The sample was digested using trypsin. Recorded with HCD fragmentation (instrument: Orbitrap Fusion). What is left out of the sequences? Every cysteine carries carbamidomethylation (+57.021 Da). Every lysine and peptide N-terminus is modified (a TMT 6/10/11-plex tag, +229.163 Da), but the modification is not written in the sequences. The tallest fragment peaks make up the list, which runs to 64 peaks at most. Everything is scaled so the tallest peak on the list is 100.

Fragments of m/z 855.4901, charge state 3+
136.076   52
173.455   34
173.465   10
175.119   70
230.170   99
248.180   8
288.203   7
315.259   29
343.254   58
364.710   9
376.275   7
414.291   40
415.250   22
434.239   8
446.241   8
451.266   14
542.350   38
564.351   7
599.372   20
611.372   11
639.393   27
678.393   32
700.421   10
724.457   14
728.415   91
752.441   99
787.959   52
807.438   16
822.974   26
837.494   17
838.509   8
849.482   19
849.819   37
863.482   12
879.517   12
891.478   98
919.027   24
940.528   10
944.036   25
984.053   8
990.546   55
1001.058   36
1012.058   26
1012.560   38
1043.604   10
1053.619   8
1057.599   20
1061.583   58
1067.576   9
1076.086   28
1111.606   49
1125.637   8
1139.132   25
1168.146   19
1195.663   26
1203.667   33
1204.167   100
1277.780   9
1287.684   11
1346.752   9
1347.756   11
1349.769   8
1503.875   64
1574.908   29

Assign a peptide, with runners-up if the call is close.
LAQGEYVAPEKIENIYIR
Certainty: confident

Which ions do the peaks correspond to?
imm Y at 136.076; y1 at 175.119; cleaved tag at 230.170; y2 at 288.203; a1 at 315.259; b1 at 343.254; b2 at 414.291; y3-17 at 434.239; y3 at 451.266; b3 at 542.350; y4 at 564.351; b4 at 599.372; y8^2+ at 639.393; y5 at 678.393; a5 at 700.421; b5 at 728.415; y10^2+ at 752.441; y11^2+ at 787.959; y6 at 807.438; b11^2+ at 822.974; y12^2+ at 837.494; precursor-18^3+ at 849.482; precursor-17^3+ at 849.819; a6 at 863.482; b12^2+ at 879.517; b6 at 891.478; y13^2+ at 919.027; internal PEKIEN at 940.528; b13^2+ at 944.036; b7 at 990.546; b14^2+ at 1001.058; y15^2+ at 1012.058; y15^2+ iso1 at 1012.560; b15^2+ at 1057.599; b8 at 1061.583; y16-17^2+ at 1067.576; y16^2+ at 1076.086; y17^2+ at 1111.606; b16^2+ at 1139.132; b17^2+ at 1195.663; y8 at 1277.780; b10 at 1287.684; y10 at 1503.875; y11 at 1574.908